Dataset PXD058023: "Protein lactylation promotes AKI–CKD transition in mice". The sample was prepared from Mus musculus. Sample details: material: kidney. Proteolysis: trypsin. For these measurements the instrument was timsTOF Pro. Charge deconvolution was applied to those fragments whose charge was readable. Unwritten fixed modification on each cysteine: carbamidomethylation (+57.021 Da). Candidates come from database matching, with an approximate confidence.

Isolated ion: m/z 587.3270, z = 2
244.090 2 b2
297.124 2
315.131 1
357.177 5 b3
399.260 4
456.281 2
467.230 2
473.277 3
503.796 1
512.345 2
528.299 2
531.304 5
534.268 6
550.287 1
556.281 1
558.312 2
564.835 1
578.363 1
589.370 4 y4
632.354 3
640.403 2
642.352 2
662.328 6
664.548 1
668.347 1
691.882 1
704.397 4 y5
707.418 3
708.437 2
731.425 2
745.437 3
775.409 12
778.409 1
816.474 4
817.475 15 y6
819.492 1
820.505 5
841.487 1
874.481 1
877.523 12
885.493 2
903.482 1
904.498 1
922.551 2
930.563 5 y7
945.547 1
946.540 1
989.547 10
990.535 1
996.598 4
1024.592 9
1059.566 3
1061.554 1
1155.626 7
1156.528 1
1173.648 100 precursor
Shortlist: {"DQIIDSLK(+86.04)R": "low, 40%", "anything else": "low, 60%"}
Measured neutral mass: 1172.639 Da